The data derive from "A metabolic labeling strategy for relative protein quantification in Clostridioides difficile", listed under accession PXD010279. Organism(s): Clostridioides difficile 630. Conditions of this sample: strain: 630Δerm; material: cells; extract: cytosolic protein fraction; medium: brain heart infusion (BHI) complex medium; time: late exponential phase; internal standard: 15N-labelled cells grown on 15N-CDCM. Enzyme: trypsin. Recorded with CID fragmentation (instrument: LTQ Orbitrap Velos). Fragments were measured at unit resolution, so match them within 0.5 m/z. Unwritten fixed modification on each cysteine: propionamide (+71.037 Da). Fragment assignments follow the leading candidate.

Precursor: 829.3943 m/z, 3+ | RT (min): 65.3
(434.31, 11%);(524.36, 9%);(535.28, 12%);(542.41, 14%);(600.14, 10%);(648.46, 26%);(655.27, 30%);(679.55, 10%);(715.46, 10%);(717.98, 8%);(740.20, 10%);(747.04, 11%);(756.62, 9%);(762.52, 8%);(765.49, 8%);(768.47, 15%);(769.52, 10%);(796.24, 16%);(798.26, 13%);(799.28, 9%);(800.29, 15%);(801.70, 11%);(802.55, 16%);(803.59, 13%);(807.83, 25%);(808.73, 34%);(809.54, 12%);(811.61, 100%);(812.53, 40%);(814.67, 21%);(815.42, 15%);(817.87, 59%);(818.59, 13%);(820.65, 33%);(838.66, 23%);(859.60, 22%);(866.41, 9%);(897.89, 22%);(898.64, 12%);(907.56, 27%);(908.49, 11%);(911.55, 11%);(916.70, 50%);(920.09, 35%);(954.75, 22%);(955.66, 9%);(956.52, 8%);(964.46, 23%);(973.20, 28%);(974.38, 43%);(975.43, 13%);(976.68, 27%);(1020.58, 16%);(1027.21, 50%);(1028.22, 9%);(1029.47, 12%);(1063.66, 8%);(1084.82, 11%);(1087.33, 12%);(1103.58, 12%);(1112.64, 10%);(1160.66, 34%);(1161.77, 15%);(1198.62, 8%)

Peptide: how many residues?
Peptide length = 22 residues.

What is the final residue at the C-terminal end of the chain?
Lysine (K)

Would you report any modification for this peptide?
Negative.

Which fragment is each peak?
y(4)+ (434.31), y(5)+ (535.28), y(6)+ (648.46), y(7)+ (811.61), y(8)+ (974.38), y(9)+ (1103.58), y(10)+ (1160.66), y(14)++ (802.55), y(15)++ (859.60), y(16)++ (916.70), y(17)++ (973.20), y(19)++ (1087.33), b(5)+ (542.41), b(11)+ (1198.62), b(11)++ (600.14), b(15)++ (838.66), b(16)++ (920.09), b(17)++ (976.68), b(18)++ (1027.21), b(19)++ (1084.82), b(5)-H2O+ (524.36), b(6)+ or b(12)-H2O++ (655.27), y(7)+ isotope (812.53), y(8)+ isotope (975.43), y(10)+ isotope (1161.77)

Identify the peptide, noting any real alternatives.
EALDLLNNNNSQGEYYLTDTAK
Reliability: 0.99